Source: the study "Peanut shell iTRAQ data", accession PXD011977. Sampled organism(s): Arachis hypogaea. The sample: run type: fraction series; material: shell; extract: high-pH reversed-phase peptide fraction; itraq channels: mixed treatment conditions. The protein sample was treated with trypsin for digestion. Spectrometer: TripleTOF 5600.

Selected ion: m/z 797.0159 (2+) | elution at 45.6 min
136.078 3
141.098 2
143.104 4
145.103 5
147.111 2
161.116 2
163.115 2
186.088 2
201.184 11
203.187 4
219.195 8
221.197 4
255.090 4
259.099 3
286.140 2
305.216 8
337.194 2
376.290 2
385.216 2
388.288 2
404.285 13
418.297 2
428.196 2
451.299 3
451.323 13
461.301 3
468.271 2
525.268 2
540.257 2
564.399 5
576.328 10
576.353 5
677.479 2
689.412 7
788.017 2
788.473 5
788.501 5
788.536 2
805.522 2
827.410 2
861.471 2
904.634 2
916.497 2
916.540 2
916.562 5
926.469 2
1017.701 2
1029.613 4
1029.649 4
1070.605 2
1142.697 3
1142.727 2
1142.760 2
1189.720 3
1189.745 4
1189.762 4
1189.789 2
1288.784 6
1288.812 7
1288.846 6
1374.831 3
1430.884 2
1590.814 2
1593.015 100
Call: [+304.2054]-VGDIVQLLK[+304.2054] [very high]
Chemical formula: C59[13C]14H129N17[15N]2O19 | Theoretical neutral mass: 1592.0123 Da | Error: +3.1 ppm | Backbone bonds with an ion: 8 of 8 | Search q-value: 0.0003 | Observed mass: 1592.017 Da | Stretches of unproven order: none
Marked peaks: 451.323: y1 | 564.399: y2 | 677.479: y3 | 1017.701: y6 | 1189.745: y8 | 404.285: b1 | 461.301: b2 | 576.328: b3 | 689.412: b4 | 788.473: b5 | 916.540: b6 | 1029.613: b7 | 1142.697: b8 | 376.290: a1 | 788.017: precursor-H2O++ | 788.501: precursor-NH3++ | 1593.015: precursor | 286.140: GDI internal